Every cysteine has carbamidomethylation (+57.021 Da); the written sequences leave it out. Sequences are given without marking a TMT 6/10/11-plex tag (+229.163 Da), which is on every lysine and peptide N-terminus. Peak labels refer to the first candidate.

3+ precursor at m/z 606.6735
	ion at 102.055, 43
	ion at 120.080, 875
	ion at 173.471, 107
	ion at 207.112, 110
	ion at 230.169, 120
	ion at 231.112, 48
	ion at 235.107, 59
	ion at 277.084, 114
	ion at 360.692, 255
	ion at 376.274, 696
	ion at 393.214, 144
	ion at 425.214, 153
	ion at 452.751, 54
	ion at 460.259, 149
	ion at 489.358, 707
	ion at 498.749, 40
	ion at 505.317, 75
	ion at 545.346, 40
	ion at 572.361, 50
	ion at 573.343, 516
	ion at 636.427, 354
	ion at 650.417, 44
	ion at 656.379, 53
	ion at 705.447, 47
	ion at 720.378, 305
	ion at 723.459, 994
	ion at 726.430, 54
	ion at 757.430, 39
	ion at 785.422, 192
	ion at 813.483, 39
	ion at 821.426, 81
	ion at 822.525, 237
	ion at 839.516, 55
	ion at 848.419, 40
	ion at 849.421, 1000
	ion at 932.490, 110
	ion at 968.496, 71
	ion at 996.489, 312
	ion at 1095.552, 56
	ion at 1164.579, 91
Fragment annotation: 376.274 y1+ | 489.358 y2+ | 636.427 y3+ | 723.459 y4+ | 822.525 y5+ | 460.259 b2+ | 573.343 b3+ | 720.378 b4+ | 849.421 b5+ | 996.489 b6+ | 1095.552 b7+ | 705.447 y4-H2O+ | 656.379 b4-CH4SO+ | 785.422 b5-CH4SO+ | 932.490 b6-CH4SO+ | 1164.579 b8-H2O+ | 545.346 a3+ | 821.426 a5+ | 968.496 a6+ | 207.112 internal SF-CO | 235.107 internal SF | 277.084 internal M(ox)E | 102.055 imm E | 120.080 imm F | 230.169 whole tag
Best candidate: TEIM(ox)EFVSFLK 0.99
Mods: oxidation on M4
Chemical formula: C79[13C]8H138N14[15N]2O23S
Intensity explained: 86%
Backbone bonds with an ion: 9 of 10
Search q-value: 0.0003
Protein: Mitochondrial respiratory chain complexes assembly protein rca1-like protein (CTHT_0029080, G0S820)
Taxon: Chaetomium thermophilum
Neutral mass: 1816.999 Da

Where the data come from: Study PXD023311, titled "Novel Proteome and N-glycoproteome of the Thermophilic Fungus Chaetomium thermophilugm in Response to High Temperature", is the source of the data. The sample analysed here came from Thermochaetoides thermophila. The sample: strain: CGMCC 3.17990; material: mycelium; medium: CCM medium; time: 3 days growth; temperature: 30, 50 and 55 °C mixed in one TMT set; fraction: 18. Digested with trypsin. Data were collected with HCD fragmentation on Q Exactive Plus.